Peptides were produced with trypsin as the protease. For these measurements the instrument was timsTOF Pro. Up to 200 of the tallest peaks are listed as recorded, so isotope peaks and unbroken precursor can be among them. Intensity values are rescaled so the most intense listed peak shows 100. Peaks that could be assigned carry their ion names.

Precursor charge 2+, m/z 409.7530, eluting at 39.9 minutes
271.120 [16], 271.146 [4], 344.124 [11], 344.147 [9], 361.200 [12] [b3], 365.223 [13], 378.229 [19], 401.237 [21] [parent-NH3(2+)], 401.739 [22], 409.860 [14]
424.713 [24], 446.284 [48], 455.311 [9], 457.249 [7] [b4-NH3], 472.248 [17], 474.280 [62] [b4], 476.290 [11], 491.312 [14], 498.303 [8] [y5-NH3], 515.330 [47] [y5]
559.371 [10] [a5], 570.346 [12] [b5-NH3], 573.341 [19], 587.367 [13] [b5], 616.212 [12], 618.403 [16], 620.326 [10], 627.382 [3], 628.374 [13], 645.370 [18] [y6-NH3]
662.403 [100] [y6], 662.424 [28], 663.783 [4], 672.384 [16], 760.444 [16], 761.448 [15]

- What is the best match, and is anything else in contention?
  RFGLLGR - 99%

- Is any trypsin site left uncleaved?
  1: after R1.

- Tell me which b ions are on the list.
  b3, b4 and b5.